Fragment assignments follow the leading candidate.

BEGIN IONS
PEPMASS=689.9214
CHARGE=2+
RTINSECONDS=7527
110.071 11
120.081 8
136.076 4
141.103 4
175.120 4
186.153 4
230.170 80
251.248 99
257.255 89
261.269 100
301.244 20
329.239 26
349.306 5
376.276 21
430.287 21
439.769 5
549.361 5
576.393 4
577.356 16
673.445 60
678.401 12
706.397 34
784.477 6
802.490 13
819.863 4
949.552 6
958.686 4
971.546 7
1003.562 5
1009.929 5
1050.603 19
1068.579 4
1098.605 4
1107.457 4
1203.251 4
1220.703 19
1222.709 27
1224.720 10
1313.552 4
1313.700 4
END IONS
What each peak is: y1 (376.276) | y3 (576.393) | y4 (673.445) | y5 (802.490) | y6 (949.552) | y7 (1050.603) | b1 (329.239) | b2 (430.287) | b3 (577.356) | b4 (706.397) | b7 (1003.562) | y5-H2O (784.477) | a1 (301.244) | a3 (549.361) | a4 (678.401) | F immonium (120.081) | cleaved tag (230.170)
Peptide candidates:
1) (tmt)-VTFEPSLK(tmt) (prob. 99%)
PTMs: a TMT 6/10/11-plex tag on the N-terminus and a TMT 6/10/11-plex tag on K8; Molecular formula: C59[13C]8H109N11[15N]2O17; Monoisotopic mass: 1377.8273 Da; Mass error: +0.7 ppm; Matched intensity: 46%; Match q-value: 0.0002; Species: Mytilus galloprovincialis; Measured neutral mass: 1377.828 Da

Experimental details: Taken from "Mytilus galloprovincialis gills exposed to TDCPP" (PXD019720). The sample analysed here came from Mytilus galloprovincialis. The sample: run type: fraction series; material: gills; mixed conditions: control, solvent control (acetone) and TDCPP 10 µg/L at 7 and 28 days; extract: high pH reversed-phase peptide fraction; fraction: fraction 6. Cleaved with trypsin. Instrument: LTQ Orbitrap Elite.